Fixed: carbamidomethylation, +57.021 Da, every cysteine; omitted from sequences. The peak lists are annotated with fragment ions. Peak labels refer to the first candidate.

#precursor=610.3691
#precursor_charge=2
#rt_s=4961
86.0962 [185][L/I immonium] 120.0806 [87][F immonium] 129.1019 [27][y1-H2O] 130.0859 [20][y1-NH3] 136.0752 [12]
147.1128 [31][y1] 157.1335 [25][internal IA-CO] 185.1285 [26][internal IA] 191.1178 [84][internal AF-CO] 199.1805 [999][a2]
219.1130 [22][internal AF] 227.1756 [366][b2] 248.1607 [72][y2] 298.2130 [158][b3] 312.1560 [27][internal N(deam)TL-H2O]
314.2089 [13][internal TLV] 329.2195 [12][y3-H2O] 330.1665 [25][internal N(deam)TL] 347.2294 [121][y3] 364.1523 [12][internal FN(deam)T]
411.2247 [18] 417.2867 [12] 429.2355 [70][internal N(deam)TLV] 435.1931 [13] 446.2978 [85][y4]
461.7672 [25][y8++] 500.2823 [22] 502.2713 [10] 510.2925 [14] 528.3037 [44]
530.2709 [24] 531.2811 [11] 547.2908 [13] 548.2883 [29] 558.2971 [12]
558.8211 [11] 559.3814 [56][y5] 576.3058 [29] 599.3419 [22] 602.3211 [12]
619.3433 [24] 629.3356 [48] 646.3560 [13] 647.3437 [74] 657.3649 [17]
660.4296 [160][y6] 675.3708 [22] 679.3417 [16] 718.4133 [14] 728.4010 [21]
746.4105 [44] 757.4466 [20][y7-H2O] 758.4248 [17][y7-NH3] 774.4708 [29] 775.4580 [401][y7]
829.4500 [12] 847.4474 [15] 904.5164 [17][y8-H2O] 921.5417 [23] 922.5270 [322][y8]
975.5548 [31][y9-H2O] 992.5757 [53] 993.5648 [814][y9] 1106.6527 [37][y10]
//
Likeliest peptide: LIAFN(deam)TLVVTK
Probability correct: 0.99
Elemental formula: C58H98N12O16; Error: +1.0 ppm; Matched intensity: 86%; Cleavages seen: 10 of 10; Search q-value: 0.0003; Measured neutral mass: 1218.724 Da; Stretches of unproven order: none

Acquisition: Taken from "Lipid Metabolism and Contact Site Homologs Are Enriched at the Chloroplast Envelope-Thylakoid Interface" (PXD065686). The biological material was derived from Lathyrus oleraceus. Experimental condition: material: chloroplast membrane fraction; extract: sucrose gradient membrane fraction, in-gel tryptic digest. The digesting enzyme was trypsin. Spectra were acquired on Orbitrap Eclipse.